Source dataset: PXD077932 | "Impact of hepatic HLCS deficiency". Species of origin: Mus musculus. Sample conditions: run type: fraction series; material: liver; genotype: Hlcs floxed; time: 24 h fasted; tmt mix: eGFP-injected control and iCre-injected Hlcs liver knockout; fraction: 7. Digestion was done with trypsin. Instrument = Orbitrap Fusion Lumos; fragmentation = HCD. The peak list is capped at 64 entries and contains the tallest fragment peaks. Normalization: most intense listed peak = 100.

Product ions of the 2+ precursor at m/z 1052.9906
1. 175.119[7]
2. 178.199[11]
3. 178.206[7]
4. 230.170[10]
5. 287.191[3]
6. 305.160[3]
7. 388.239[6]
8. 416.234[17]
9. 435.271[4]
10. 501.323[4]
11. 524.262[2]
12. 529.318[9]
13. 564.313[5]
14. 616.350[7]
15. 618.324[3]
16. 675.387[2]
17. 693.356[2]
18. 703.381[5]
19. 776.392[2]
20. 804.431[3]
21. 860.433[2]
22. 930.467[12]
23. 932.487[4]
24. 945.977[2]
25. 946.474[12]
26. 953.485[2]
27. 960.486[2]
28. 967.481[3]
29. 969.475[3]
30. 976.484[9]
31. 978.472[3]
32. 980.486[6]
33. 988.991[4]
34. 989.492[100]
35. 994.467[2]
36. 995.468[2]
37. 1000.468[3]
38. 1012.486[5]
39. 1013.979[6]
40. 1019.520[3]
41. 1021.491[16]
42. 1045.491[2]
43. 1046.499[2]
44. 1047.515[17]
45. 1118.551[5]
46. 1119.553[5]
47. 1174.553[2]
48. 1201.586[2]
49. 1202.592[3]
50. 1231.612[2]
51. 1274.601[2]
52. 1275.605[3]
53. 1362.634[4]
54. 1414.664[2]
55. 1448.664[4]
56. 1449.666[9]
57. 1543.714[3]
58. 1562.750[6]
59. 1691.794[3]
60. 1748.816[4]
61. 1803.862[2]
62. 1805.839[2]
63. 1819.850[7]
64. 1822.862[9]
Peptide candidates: {"(tmt)-GEISSTQDAM(ox)M(ox)EEIFR": 0.99}
Chemical formula: C84[13C]4H142N21[15N]O33S2
Precursor mass error: +0.5 ppm
Matched intensity: 32%
Backbone bonds with an ion: 13 of 15
From protein: Bleomycin hydrolase (Blmh, Q8R016)
Observed mass: 2103.967 Da
Fragment ions:
1. 175.119[7] [y1]
2. 178.199[11] [unknown]
3. 178.206[7] [unknown]
4. 230.170[10] [whole tag]
5. 287.191[3] [b1]
6. 305.160[3] [y2-NH3]
7. 388.239[6] [a2]
8. 416.234[17] [b2]
9. 435.271[4] [y3]
10. 501.323[4] [a3]
11. 524.262[2] [unknown]
12. 529.318[9] [b3]
13. 564.313[5] [y4]
14. 616.350[7] [b4]
15. 618.324[3] [unknown]
16. 675.387[2] [a5]
17. 693.356[2] [y5]
18. 703.381[5] [b5]
19. 776.392[2] [y6-CH4SO]
20. 804.431[3] [b6]
21. 860.433[2] [unknown]
22. 930.467[12] [unknown]
23. 932.487[4] [b7]
24. 945.977[2] [unknown]
25. 946.474[12] [unknown]
26. 953.485[2] [unknown]
27. 960.486[2] [unknown]
28. 967.481[3] [unknown]
29. 969.475[3] [unknown]
30. 976.484[9] [unknown]
31. 978.472[3] [unknown]
32. 980.486[6] [unknown]
33. 988.991[4] [unknown]
34. 989.492[100] [unknown]
35. 994.467[2] [y8-CH4SO]
36. 995.468[2] [y8-CH4SO isotope]
37. 1000.468[3] [unknown]
38. 1012.486[5] [unknown]
39. 1013.979[6] [unknown]
40. 1019.520[3] [a8]
41. 1021.491[16] [unknown]
42. 1045.491[2] [unknown]
43. 1046.499[2] [unknown]
44. 1047.515[17] [b8]
45. 1118.551[5] [b9]
46. 1119.553[5] [b9 isotope]
47. 1174.553[2] [unknown]
48. 1201.586[2] [b10-CH4SO]
49. 1202.592[3] [b10-CH4SO isotope]
50. 1231.612[2] [unknown]
51. 1274.601[2] [unknown]
52. 1275.605[3] [unknown]
53. 1362.634[4] [unknown]
54. 1414.664[2] [unknown]
55. 1448.664[4] [unknown]
56. 1449.666[9] [unknown]
57. 1543.714[3] [unknown]
58. 1562.750[6] [unknown]
59. 1691.794[3] [unknown]
60. 1748.816[4] [unknown]
61. 1803.862[2] [unknown]
62. 1805.839[2] [unknown]
63. 1819.850[7] [unknown]
64. 1822.862[9] [unknown]